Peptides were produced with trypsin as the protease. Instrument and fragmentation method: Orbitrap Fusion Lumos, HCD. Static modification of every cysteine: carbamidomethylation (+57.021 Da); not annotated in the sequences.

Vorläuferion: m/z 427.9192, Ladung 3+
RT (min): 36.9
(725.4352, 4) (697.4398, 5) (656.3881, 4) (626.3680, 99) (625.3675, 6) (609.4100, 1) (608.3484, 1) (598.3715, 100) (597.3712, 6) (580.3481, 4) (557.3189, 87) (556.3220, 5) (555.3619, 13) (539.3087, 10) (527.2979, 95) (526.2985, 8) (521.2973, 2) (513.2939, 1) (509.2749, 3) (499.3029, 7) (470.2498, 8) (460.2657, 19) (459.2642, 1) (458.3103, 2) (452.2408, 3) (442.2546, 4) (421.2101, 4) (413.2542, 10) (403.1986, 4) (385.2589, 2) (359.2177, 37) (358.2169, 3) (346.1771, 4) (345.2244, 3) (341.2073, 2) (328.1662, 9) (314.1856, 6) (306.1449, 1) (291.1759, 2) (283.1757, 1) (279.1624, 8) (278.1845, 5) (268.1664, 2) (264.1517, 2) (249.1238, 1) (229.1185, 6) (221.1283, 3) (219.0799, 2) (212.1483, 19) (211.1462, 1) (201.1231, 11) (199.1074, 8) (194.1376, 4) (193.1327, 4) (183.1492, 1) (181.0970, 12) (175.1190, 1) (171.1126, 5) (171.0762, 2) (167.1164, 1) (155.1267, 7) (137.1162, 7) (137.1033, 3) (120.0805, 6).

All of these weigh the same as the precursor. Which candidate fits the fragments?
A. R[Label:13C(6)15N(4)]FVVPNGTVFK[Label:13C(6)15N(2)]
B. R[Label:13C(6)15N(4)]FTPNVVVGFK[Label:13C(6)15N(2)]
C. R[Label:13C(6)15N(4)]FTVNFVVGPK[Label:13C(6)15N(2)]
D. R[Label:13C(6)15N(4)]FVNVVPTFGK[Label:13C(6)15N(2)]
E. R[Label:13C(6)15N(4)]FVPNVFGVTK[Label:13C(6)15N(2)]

R[Label:13C(6)15N(4)]FVNVVPTFGK[Label:13C(6)15N(2)], labeled D.

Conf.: confident
Peak assignments: 155.13 = y(1), 212.15 = y(2), 359.22 = y(3), 460.27 = y(4), 557.32 = y(5), 279.16 = y(5)(2+), 656.39 = y(6), 314.19 = b(2), 413.25 = b(3), 527.30 = b(4), 264.15 = b(4)(2+), 626.37 = b(5), 725.44 = b(6), 137.12 = y(1)-H2O, 194.14 = y(2)-H2O, 341.21 = y(3)-H2O, 442.25 = y(4)-H2O, 539.31 = y(5)-H2O, 385.26 = a(3), 499.30 = a(4), 598.37 = a(5), 697.44 = a(6), 171.11 = internal PT-CO, 181.10 = internal PT-H2O, 199.11 = internal PT, 221.13 = internal TF-CO, 249.12 = internal TF, 306.14 = internal TFG, 328.17 = internal PTF-H2O, 346.18 = internal PTF, 403.20 = internal PTFG, 120.08 = immonium F